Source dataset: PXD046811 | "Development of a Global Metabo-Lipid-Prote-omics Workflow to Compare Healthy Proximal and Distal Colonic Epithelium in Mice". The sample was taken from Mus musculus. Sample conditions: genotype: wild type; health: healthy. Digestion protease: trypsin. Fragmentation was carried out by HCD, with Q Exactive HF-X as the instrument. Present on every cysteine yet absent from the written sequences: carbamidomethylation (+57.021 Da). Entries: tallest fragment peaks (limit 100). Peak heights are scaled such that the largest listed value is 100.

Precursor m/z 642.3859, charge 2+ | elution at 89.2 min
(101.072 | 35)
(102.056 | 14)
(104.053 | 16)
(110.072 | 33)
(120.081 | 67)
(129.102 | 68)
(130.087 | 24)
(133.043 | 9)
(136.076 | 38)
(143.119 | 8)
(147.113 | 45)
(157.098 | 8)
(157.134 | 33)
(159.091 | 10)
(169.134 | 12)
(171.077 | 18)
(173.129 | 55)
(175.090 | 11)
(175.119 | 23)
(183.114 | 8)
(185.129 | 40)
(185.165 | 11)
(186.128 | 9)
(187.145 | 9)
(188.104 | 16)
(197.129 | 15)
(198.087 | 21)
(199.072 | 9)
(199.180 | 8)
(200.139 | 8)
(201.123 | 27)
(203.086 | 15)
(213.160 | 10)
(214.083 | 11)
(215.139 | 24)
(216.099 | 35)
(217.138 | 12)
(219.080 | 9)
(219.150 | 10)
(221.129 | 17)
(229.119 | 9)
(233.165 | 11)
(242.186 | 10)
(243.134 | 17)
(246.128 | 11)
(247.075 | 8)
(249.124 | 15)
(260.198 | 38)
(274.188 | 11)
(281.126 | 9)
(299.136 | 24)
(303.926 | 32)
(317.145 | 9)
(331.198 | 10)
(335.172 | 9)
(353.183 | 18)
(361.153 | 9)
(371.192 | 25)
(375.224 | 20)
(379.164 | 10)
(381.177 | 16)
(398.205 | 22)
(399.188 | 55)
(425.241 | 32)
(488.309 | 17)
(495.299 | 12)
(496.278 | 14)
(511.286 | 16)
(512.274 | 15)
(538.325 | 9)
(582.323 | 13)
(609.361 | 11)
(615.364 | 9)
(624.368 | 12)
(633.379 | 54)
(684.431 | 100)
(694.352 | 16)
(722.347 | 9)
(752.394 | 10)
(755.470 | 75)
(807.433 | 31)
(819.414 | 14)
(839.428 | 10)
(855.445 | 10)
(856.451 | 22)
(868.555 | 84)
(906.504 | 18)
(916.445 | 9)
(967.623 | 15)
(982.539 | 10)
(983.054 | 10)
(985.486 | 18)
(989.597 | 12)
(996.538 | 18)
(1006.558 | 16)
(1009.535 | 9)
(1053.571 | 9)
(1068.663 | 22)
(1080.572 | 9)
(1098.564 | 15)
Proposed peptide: QSTVLAPVIDLK, almost certain, 99%
Modifications: none; Elemental formula: C58H102N14O18; Monoisotopic mass: 1282.7497 Da; Error: +5.9 ppm; Observed mass: 1282.757 Da; Residues whose order the peaks leave open: Q1-S2, P7-V8
Annotated peaks:
147.113,y1+
260.198,y2+
375.224,y3+
488.309,y4+
684.431,y6+
755.470,y7+
868.555,y8+
967.623,y9+
1068.663,y10+
216.099,b2+
317.145,b3+
129.102,y1-H2O+
130.087,y1-NH3+
242.186,y2-H2O+
198.087,b2-H2O+
199.072,b2-NH3+
299.136,b3-H2O+
398.205,b4-H2O+
399.188,b4-NH3+
511.286,b5-H2O+
512.274,b5-NH3+
582.323,b6-H2O+
1006.558,b10-H2O+
101.072,a1+
188.104,a2+
633.379,prec-H2O++
425.241,internal PVID
538.325,internal PVIDL